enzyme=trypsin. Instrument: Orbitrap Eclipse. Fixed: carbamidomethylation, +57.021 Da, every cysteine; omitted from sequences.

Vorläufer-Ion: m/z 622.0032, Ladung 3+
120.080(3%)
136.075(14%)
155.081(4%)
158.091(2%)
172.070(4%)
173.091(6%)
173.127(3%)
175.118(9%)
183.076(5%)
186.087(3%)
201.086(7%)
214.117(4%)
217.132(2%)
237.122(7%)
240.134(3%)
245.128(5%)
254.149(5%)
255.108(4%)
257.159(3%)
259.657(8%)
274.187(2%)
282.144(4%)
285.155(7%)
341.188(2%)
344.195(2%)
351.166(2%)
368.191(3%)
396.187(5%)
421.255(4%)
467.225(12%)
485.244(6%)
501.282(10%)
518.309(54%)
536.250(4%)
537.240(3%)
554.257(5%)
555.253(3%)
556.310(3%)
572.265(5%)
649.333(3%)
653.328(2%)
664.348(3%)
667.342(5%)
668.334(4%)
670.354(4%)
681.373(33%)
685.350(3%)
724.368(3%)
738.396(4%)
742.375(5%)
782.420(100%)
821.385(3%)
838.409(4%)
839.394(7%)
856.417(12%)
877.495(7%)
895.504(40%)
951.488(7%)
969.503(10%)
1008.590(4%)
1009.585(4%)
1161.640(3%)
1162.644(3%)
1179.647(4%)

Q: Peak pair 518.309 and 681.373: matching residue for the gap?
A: gap=163.064; residue=tyrosine (Y); residue mass=163.063

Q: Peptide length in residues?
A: 17 residues.

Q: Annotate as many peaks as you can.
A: 175.12 y1 | 274.19 y2 | 421.26 y3 | 518.31 y4 | 259.66 y4²⁺ | 681.37 y5 | 341.19 y5²⁺ | 782.42 y6 | 895.50 y7 | 1008.59 y8 | 1179.65 y10 | 201.09 b2 | 485.24 b5 | 572.27 b6 | 685.35 b7 | 742.38 b8 | 856.42 b9 | 969.50 b10 | 158.09 y1-NH3 | 257.16 y2-NH3 | 501.28 y4-NH3 | 664.35 y5-NH3 | 877.50 y7-H2O | 1161.64 y10-H2O | 1162.64 y10-NH3 | 183.08 b2-H2O | 282.14 b3-H2O | 396.19 b4-H2O | 467.23 b5-H2O | 554.26 b6-H2O | 667.34 b7-H2O | 668.33 b7-NH3 | 724.37 b8-H2O | 838.41 b9-H2O | 839.39 b9-NH3 | 951.49 b10-H2O | 173.09 a2 | 172.07 internal GN | 186.09 internal NA | 214.12 internal VN | 217.13 internal PF-CO | 245.13 internal PF | 285.16 internal AVN | 344.20 internal PFV | 120.08 F immonium | 136.08 Y immonium | 1009.59 y8 13C

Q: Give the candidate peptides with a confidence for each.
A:
1) EAVNASLGNLLTYPFVR (0.99)

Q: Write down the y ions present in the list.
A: y1, y2, y3, y4, y5, y6, y7, y8 and y10.

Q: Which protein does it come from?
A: Carbonic anhydrase, chloroplastic (P17067, Pisum sativum), residues 275 to 291; number of other genes with the same peptide: 1.

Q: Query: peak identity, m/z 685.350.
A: The peak at m/z 685.350 is b7: the first 7 residues (EAVNASL), charge 1+.

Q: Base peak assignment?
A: At m/z 782.420: y6, corresponding to the last 6 residues (TYPFVR), charge 1+.